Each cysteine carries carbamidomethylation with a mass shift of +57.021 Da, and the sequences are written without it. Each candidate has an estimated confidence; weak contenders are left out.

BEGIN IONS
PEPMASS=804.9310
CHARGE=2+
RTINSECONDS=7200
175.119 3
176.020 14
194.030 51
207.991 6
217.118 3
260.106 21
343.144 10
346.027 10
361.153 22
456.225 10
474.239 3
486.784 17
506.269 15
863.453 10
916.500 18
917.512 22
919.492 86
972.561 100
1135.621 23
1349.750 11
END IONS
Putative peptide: MQTLYPQIKPYAR
Match confidence: confident
Elemental formula: C74H117N19O19S | Precursor mass error: -1.2 ppm | Bond coverage: 6 of 12 | Neutral mass: 1607.847 Da | Stretches of unproven order: M1-Q2, P6-K9, P10-A12
Peak identities:
ion	m/z
y1	175.119
y4	506.269
y8	972.561
y8++	486.784
y9	1135.621
y11	1349.750
b2	260.106
b3	361.153
b4	474.239
b3-H2O	343.144
b4-H2O	456.225

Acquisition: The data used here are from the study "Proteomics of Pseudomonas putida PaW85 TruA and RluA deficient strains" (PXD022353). Taxonomy: Pseudomonas putida KT2440. Sample details: strain: PaW85 (KT2440 isogenic); material: whole cells; genotype: wild type; medium: M9 glucose + casamino acids; time: mid-log phase. Proteolysis: trypsin. Instrument: LTQ Orbitrap XL.